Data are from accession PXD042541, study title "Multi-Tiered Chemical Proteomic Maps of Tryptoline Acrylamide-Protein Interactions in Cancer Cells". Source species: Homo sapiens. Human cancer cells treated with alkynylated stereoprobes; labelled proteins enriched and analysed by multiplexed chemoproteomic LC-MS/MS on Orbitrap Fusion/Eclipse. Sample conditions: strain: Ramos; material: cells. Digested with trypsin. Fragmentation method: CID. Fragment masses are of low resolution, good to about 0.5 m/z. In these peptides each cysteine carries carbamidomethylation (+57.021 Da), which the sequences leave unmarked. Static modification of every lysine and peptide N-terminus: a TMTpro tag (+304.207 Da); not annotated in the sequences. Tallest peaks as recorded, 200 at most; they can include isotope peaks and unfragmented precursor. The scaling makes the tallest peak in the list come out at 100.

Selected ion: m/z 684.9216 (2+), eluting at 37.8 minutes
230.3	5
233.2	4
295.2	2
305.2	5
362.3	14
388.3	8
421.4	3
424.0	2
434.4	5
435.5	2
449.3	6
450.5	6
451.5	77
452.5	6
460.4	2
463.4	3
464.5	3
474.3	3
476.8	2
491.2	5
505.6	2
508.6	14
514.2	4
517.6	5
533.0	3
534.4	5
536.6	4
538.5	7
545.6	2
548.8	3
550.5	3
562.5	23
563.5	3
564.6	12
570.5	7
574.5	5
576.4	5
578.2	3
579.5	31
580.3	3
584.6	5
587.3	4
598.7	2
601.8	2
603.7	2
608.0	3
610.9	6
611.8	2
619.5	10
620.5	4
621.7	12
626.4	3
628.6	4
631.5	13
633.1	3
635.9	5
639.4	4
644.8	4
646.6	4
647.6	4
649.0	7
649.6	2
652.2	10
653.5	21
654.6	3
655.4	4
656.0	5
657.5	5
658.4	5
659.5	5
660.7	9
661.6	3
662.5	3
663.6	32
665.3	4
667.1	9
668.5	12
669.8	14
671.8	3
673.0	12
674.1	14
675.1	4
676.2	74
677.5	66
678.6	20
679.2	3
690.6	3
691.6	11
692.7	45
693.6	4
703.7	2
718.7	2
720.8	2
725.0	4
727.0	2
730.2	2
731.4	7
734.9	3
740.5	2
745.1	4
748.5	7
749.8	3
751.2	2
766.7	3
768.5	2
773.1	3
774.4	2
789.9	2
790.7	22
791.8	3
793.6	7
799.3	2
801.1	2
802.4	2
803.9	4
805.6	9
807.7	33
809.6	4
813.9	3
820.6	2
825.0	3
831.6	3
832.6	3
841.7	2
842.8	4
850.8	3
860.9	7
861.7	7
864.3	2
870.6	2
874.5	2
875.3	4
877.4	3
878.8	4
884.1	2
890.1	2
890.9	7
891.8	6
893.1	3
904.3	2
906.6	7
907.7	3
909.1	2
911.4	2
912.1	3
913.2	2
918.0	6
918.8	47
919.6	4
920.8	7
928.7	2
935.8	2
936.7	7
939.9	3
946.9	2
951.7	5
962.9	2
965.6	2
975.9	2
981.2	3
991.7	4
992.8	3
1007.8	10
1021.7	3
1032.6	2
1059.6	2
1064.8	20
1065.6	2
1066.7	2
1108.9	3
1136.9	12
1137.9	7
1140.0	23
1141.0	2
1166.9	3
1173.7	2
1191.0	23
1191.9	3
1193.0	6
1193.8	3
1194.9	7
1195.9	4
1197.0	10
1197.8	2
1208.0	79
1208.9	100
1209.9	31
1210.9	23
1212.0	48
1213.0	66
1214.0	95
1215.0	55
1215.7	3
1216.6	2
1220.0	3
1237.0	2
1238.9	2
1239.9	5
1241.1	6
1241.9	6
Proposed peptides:
- GSLDLQK, probability 0.95
Chemical formula: C48[13C]14H107N11[15N]4O18
Calculated mass: 1367.8270 Da
Error: +1.2 ppm
Cleavages seen: 6 of 6
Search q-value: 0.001
Order not fixed by the main ion series: none
Matched peaks: 451.5 y1, 676.2 precursor-H2O^2, 677.5 b4, 918.8 b6, 692.7 y3, 807.7 y4, 579.5 y2, 562.5 b3, 790.7 b5, 678.6 b4 M+1, 362.3 b1, 1007.8 y6, 920.8 y5, 452.5 y1 M+1, 693.6 y3 M+1, 919.6 b6 M+1, 563.5 b3 M+1, 791.8 b5 M+1, 580.3 y2 M+1